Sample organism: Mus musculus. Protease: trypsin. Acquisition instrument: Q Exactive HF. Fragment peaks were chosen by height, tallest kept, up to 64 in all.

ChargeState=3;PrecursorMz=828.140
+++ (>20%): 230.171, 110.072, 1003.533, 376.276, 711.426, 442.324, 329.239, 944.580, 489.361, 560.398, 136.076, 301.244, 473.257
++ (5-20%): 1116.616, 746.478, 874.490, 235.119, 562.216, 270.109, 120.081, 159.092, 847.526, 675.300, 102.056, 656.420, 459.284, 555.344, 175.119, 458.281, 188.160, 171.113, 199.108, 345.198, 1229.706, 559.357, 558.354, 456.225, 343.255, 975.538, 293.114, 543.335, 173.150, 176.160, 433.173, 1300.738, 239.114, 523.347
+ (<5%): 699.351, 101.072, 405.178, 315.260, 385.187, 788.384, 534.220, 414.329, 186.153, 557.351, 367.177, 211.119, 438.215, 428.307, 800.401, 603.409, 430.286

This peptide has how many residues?
The peptide is 18 residues long.

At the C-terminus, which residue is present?
K, lysine.

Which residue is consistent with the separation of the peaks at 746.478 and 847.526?
Between the peaks lies a gap of 101.048, matching threonine (T), for which the residue mass is 101.048.

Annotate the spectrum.
ion	m/z
y1 +K[+229.1629]	376.276
y2 +L	489.361
y3 +A	560.398
y4 +W	746.478
y5 +T	847.526
y6 +P	944.580
b1 +[+229.1629]-V	329.239
b2 +L	442.324
b5 +PGD	711.426
b6 +Y	874.490
b7 +E	1003.533
b8 +I	1116.616
b9 +L	1229.706
b10 +A	1300.738
a1	301.244
a2	414.329
a7	975.538
internal PT-CO	171.113
internal PT	199.108
internal TH-CO	211.119
internal HP	235.119
internal TH	239.114
internal PGD	270.109
internal YE	293.114
internal PTW-H2O	367.177
internal PTW	385.187
internal PGDY	433.173
internal PTWA	456.225
internal PGDYE	562.216
internal PGDYEI	675.300
immonium E	102.056
immonium H	110.072
immonium Y	136.076
immonium W	159.092
tag ion	230.171

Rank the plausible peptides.
[+229.1629]-VLPGDYEILATHPTWALK[+229.1629]
Confidence: probable

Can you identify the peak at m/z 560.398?
m/z 560.398, ion y3, the last 3 residues (ALK), charge 1+.

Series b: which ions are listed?
b1, b2, b5, b6, b7, b8, b9 and b10.

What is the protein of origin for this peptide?
BOS complex subunit NOMO1 (Nomo1, Q6GQT9), residues 168 to 185.

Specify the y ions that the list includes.
y1, y2, y3, y4, y5 and y6.